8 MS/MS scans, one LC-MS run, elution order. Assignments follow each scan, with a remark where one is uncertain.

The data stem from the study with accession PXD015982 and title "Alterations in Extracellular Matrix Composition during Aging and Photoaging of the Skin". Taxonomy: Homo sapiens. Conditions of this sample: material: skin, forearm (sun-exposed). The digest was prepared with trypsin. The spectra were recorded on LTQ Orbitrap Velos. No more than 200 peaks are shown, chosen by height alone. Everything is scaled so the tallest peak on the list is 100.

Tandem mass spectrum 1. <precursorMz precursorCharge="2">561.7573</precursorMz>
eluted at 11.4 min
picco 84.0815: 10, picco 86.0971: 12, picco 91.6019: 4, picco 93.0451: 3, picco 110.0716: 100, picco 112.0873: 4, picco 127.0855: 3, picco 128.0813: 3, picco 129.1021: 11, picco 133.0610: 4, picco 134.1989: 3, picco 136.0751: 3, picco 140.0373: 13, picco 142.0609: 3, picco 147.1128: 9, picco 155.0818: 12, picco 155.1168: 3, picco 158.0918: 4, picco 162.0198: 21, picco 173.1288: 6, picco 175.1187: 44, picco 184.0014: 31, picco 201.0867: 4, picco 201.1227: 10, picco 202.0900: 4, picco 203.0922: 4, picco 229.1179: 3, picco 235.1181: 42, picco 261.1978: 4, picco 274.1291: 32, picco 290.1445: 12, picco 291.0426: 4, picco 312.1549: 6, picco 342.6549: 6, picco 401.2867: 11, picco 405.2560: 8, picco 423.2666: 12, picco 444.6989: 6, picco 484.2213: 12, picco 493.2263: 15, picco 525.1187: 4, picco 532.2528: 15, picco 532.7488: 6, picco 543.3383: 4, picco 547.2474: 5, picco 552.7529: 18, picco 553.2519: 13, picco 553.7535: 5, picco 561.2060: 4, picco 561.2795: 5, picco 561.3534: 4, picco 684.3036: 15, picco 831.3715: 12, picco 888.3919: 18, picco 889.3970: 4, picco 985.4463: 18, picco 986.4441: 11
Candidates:
1) HPGFHQEDR (very high)
Elemental formula: C48H67N17O15
Precursor error: -0.2 ppm
Cleavages seen: 7 of 8
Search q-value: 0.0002
Protein match: Filaggrin (FLG, P20930)
Precursor neutral mass: 1121.500 Da
Order not fixed by the main ion series: Q6-E7
Annotated peaks: 175.1187 (y1), 290.1445 (y2), 547.2474 (y4), 274.1291 (y4^2), 684.3036 (y5), 342.6549 (y5^2), 831.3715 (y6), 888.3919 (y7), 444.6989 (y7^2), 985.4463 (y8), 493.2263 (y8^2), 235.1181 (b2), 158.0918 (y1-NH3), 484.2213 (y8-H2O^2), 552.7529 (p-H2O^2), 127.0855 (int(PG-CO)), 155.0818 (int(PG)), 110.0716 (immonium H), 112.0873 (immonium R-NH3), 553.2519 (p-H2O^2 M+1), 553.7535 (p-H2O^2 M+2), 889.3970 (y7 M+1), 986.4441 (y8 M+1)

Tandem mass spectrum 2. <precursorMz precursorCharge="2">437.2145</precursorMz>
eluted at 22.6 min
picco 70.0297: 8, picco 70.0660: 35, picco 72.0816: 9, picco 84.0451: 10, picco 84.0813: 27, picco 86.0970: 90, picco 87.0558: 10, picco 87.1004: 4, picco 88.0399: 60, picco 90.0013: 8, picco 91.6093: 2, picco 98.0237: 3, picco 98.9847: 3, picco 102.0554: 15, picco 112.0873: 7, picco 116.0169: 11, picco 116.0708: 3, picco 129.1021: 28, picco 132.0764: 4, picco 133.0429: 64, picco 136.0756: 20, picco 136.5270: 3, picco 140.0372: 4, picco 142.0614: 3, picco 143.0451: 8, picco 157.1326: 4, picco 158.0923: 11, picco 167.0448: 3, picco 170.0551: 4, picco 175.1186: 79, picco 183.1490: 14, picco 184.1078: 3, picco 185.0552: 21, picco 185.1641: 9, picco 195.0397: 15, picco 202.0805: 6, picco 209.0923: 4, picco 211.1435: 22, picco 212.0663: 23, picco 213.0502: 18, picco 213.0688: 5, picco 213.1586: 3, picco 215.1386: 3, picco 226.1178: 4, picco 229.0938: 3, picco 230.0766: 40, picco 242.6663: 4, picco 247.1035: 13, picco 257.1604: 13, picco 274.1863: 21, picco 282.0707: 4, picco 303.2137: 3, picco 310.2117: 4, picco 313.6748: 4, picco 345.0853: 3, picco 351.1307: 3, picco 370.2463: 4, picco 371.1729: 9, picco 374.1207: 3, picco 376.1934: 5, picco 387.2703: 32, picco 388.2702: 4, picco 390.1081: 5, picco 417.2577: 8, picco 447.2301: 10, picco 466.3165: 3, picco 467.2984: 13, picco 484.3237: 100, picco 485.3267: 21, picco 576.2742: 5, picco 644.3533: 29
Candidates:
1) DNC(+57.02)PLVR (very high)
Elemental formula: C35H60N12O12S
Precursor error: -3.4 ppm
Cleavages seen: 5 of 6
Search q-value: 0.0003
Protein match: Cartilage oligomeric matrix protein (COMP, P49747)
Precursor neutral mass: 872.414 Da
Order not fixed by the main ion series: D1-N2
Annotated peaks: 175.1186 (y1), 274.1863 (y2), 387.2703 (y3), 484.3237 (y4), 242.6663 (y4^2), 644.3533 (y5), 230.0766 (b2), 390.1081 (b3), 158.0923 (y1-NH3), 257.1604 (y2-NH3), 370.2463 (y3-NH3), 467.2984 (y4-NH3), 212.0663 (b2-H2O), 213.0502 (b2-NH3), 88.0399 (a1), 202.0805 (a2), 183.1490 (int(PL-CO)), 185.1641 (int(LV-CO)), 211.1435 (int(PL)), 213.1586 (int(LV)), 310.2117 (int(PLV)), 371.1729 (int(C(+57.02)PL)), 70.0660 (immonium P), 72.0816 (immonium V), 86.0970 (immonium L/I), 87.0558 (immonium N), 112.0873 (immonium R-NH3), 133.0429 (immonium C(cam)), 87.1004 (immonium L/I M+1), 213.0688 (b2-H2O M+1), 388.2702 (y3 M+1), 485.3267 (y4 M+1)

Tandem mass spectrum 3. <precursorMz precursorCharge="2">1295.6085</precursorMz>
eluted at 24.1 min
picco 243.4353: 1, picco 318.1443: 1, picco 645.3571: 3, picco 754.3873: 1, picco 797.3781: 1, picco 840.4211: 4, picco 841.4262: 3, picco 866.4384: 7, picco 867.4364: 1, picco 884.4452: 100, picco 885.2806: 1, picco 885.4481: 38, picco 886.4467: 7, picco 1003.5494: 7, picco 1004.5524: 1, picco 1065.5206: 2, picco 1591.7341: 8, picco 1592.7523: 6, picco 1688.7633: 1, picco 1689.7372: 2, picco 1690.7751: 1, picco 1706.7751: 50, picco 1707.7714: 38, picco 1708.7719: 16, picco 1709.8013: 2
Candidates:
1) FLLTFDFDETIVDENSDDSIVR (low)
Precursor neutral mass: 2589.202 Da
Annotated peaks: 1591.7341 (y14), 1706.7751 (y15), 884.4452 (b7), 1688.7633 (y15-H2O), 1689.7372 (y15-NH3), 866.4384 (b7-H2O), 867.4364 (b7-H2O M+1), 885.4481 (b7 M+1), 886.4467 (b7 M+2), 1707.7714 (y15 M+1), 1708.7719 (y15 M+2)

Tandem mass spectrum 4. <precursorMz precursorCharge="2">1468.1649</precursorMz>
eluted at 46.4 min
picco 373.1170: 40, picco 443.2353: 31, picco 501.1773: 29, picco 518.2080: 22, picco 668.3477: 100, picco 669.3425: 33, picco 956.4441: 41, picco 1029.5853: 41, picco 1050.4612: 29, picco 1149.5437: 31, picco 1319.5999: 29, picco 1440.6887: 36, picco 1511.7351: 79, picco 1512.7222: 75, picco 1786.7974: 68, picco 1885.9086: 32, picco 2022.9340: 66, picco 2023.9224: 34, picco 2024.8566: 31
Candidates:
1) LGEPC(+57.02)DQLHVC(+57.02)DASQGLVC(+57.02)QPGAGPGGR (high)
Elemental formula: C119H191N39O42S3
Precursor error: -0.6 ppm
Cleavages seen: 8 of 27
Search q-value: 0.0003
Protein match: CCN family member 5 (CCN5, O76076)
Precursor neutral mass: 2934.315 Da
Order not fixed by the main ion series: L1-L8, C11-D12, S14-V18, C19-Q20, P21-A23, G24-R28
Annotated peaks: 443.2353 (y5), 668.3477 (y8), 956.4441 (y10), 1440.6887 (y15), 1511.7351 (y16), 1786.7974 (y18), 2022.9340 (y20), 1050.4612 (b9), 1149.5437 (b10), 373.1170 (int(PC(+57.02)D)), 501.1773 (int(PC(+57.02)DQ)), 2023.9224 (y20 M+1)

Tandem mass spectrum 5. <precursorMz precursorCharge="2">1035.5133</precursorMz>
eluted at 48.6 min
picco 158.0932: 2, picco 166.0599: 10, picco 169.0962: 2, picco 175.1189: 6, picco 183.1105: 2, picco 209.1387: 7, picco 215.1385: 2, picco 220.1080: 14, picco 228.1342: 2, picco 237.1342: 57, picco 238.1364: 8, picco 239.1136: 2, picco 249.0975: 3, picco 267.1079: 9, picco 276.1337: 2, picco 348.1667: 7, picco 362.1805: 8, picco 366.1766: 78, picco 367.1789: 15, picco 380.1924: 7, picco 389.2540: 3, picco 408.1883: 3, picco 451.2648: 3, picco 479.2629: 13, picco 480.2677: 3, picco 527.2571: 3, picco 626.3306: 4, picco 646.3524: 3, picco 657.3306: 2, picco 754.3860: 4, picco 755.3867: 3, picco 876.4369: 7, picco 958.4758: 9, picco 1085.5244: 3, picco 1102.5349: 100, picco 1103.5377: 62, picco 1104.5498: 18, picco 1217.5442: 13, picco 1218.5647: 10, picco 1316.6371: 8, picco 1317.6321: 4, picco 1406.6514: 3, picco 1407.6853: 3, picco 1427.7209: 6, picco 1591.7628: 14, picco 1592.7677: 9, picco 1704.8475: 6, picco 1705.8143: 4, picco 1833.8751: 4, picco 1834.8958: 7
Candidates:
1) VHEIFQVDPETEQEITR (very high)
Elemental formula: C90H140N24O32
Precursor error: +2.7 ppm
Cleavages seen: 10 of 16
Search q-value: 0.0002
Protein match: Envoplakin (EVPL, Q92817)
Precursor neutral mass: 2069.012 Da
Order not fixed by the main ion series: V1-H2, V7-D8, P9-E10, T11-E12, Q13-E14, I15-T16
Annotated peaks: 175.1189 (y1), 389.2540 (y3), 646.3524 (y5), 876.4369 (y7), 1102.5349 (y9), 1316.6371 (y11), 1591.7628 (y13), 1704.8475 (y14), 1833.8751 (y15), 237.1342 (b2), 366.1766 (b3), 479.2629 (b4), 626.3306 (b5), 754.3860 (b6), 158.0932 (y1-NH3), 1085.5244 (y9-NH3), 348.1667 (b3-H2O), 1406.6514 (b12-H2O), 209.1387 (a2), 451.2648 (a4), 215.1385 (int(IT)), 228.1342 (int(QV)), 239.1136 (int(HE-CO)), 249.0975 (int(HE-H2O)), 267.1079 (int(HE)), 276.1337 (int(FQ)), 362.1805 (int(HEI-H2O)), 380.1924 (int(HEI)), 527.2571 (int(HEIF)), 238.1364 (b2 M+1), 367.1789 (b3 M+1), 480.2677 (b4 M+1), 755.3867 (b6 M+1), 1103.5377 (y9 M+1), 1104.5498 (y9 M+2), 1317.6321 (y11 M+1), 1592.7677 (y13 M+1)

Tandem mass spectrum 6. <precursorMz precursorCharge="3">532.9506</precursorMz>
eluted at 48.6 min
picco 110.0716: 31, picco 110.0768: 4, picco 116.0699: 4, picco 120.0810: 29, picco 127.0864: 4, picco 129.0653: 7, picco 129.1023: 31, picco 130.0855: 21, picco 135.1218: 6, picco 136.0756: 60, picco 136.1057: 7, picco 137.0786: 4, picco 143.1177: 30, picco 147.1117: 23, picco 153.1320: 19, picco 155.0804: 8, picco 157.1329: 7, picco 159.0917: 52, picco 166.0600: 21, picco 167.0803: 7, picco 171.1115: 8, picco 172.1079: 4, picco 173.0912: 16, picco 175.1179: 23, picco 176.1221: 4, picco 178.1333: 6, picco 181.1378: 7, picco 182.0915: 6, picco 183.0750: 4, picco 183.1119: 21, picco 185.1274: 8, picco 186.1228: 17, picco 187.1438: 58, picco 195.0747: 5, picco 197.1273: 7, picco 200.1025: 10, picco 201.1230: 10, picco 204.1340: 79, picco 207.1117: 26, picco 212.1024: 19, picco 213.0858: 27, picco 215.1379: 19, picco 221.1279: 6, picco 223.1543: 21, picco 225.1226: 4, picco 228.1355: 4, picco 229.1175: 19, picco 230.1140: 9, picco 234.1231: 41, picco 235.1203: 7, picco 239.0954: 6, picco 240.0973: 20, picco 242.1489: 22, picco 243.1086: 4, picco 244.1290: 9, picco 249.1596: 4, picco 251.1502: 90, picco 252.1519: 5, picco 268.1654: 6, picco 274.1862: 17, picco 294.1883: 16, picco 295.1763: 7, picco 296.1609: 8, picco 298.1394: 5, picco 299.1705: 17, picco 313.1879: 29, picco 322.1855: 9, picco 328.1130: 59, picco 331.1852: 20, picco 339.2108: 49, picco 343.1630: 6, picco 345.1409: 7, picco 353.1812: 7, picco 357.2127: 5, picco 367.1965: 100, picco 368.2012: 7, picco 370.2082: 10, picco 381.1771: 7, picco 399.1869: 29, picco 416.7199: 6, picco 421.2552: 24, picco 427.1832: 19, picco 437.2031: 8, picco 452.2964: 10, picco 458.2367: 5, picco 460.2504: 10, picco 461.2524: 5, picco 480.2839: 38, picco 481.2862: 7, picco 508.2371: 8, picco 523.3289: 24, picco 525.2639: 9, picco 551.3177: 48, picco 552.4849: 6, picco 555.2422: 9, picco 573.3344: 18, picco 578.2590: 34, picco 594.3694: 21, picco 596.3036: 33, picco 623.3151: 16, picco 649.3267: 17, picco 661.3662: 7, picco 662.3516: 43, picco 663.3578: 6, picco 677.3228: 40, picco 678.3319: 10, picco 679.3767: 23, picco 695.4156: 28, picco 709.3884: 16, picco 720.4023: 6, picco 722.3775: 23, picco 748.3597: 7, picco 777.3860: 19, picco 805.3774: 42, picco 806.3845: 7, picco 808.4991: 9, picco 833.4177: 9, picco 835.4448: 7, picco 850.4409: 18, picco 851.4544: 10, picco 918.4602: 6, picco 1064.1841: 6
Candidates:
1) LHPDDVAGIQALYGK (very high)
Elemental formula: C72H113N19O22
Precursor error: -0.5 ppm
Cleavages seen: 11 of 14
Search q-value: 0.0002
Protein match: Matrix metalloproteinase-19 (MMP19, Q99542)
Precursor neutral mass: 1595.830 Da
Order not fixed by the main ion series: L1-H2, P3-D5
Annotated peaks: 147.1117 (y1), 204.1340 (y2), 367.1965 (y3), 480.2839 (y4), 551.3177 (y5), 679.3767 (y6), 251.1502 (b2), 578.2590 (b5), 677.3228 (b6), 748.3597 (b7), 805.3774 (b8), 918.4602 (b9), 129.1023 (y1-H2O), 130.0855 (y1-NH3), 186.1228 (y2-H2O), 662.3516 (y6-NH3), 223.1543 (a2), 649.3267 (a6), 777.3860 (a8), 228.1355 (int(VAG)), 242.1489 (int(AGI)), 299.1705 (int(GIQ)), 313.1879 (int(IQA)), 328.1130 (int(PDD)), 343.1630 (int(DVAG)), 370.2082 (int(AGIQ)), 427.1832 (int(PDDV)), 555.2422 (int(PDDVAG)), 110.0716 (immonium H), 136.0756 (immonium Y), 137.0786 (immonium Y M+1), 252.1519 (b2 M+1), 368.2012 (y3 M+1), 481.2862 (y4 M+1), 663.3578 (y6-NH3 M+1), 678.3319 (b6 M+1), 806.3845 (b8 M+1)

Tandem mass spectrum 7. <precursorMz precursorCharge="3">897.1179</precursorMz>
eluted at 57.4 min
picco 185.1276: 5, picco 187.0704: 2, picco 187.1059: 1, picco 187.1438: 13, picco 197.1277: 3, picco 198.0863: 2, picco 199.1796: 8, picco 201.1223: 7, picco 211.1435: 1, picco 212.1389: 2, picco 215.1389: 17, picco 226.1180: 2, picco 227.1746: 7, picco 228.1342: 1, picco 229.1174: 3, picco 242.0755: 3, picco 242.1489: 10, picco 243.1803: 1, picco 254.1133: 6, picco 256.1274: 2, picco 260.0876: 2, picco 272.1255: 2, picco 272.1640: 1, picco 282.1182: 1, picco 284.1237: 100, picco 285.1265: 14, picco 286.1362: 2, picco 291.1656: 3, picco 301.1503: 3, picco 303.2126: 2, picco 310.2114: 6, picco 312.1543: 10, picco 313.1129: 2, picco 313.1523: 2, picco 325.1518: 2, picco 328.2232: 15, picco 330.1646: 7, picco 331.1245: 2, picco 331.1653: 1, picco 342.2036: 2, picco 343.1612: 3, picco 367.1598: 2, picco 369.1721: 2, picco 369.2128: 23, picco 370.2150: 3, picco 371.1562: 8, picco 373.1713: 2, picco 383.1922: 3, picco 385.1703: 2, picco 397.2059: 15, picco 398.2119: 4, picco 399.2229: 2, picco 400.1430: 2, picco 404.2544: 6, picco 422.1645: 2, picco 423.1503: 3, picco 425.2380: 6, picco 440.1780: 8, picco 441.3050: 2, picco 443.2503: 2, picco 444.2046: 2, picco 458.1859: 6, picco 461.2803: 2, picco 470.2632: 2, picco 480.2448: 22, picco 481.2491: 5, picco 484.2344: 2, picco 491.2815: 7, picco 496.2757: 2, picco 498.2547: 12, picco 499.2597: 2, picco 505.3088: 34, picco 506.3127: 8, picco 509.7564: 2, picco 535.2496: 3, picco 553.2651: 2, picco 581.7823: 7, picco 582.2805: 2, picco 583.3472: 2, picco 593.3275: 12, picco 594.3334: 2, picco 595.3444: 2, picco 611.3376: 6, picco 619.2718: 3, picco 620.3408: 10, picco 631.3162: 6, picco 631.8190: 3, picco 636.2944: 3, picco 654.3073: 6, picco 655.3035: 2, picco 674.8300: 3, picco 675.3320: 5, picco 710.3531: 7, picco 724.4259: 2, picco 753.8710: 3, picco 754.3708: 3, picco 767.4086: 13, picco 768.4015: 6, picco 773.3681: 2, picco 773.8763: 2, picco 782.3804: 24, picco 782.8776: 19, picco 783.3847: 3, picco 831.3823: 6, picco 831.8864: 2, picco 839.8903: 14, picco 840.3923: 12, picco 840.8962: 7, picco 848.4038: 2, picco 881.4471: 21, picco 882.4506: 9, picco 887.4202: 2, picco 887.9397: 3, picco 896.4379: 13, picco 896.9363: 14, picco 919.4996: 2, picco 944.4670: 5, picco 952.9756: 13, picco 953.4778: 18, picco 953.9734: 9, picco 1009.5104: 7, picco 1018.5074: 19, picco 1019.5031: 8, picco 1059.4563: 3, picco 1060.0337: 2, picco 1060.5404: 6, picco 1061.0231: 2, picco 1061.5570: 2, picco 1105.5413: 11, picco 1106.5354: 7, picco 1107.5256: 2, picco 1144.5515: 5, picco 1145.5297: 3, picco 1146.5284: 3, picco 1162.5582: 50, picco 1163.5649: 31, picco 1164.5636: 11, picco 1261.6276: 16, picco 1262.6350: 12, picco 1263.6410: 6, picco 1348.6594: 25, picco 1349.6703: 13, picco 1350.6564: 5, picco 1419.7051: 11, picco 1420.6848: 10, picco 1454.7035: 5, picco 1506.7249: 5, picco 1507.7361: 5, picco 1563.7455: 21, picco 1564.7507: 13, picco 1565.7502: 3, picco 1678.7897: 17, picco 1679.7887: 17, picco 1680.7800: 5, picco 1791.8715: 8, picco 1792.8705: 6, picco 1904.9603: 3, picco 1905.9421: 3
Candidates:
1) (-17.03)-QSLSQAGEQIHVSLPLSQQVANESR (moderate)
Precursor neutral mass: 2688.332 Da
Annotated peaks: 1018.5074 (y9), 509.7564 (y9^2), 312.1543 (b3), 1162.5582 (b11), 581.7823 (b11^2), 1261.6276 (b12), 631.3162 (b12^2), 1348.6594 (b13), 674.8300 (b13^2), 1009.5104 (y18-NH3^2), 1144.5515 (b11-H2O), 1145.5297 (b11-NH3), 582.2805 (b11^2 M+1), 631.8190 (b12^2 M+1), 1019.5031 (y9 M+1), 1146.5284 (b11-NH3 M+1), 1163.5649 (b11 M+1), 1164.5636 (b11 M+2), 1262.6350 (b12 M+1), 1263.6410 (b12 M+2), 1349.6703 (b13 M+1)

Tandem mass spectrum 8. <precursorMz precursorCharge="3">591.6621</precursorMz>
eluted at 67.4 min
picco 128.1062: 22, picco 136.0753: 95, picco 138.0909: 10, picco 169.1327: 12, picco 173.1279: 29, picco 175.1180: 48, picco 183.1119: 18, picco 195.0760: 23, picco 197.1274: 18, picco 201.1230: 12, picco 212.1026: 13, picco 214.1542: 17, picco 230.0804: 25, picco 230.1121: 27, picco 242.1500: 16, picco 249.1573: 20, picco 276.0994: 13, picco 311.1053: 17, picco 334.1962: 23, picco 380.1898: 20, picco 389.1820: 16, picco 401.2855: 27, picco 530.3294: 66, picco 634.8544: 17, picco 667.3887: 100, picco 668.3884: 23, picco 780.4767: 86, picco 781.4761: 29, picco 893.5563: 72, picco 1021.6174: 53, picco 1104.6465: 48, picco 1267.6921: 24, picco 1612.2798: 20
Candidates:
1) VTQLYM(+15.99)QLLHEIIR (very high)
Elemental formula: C80H133N21O22S
Precursor error: -0.6 ppm
Cleavages seen: 8 of 13
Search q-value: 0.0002
Precursor neutral mass: 1771.964 Da
Order not fixed by the main ion series: V1-T2, Q3-M6
Annotated peaks: 175.1180 (y1), 401.2855 (y3), 530.3294 (y4), 667.3887 (y5), 334.1962 (y5^2), 780.4767 (y6), 893.5563 (y7), 1021.6174 (y8), 201.1230 (b2), 1104.6465 (y9-CH4SO), 183.1119 (b2-H2O), 173.1279 (a2), 212.1026 (int(TQ-H2O)), 214.1542 (int(QL-CO)), 230.1121 (int(TQ)), 242.1500 (int(QL)), 276.0994 (int(M(+15.99)Q)), 311.1053 (int(YM(+15.99))), 380.1898 (int(LHE)), 389.1820 (int(M(+15.99)QL)), 136.0753 (immonium Y), 668.3884 (y5 M+1), 781.4761 (y6 M+1)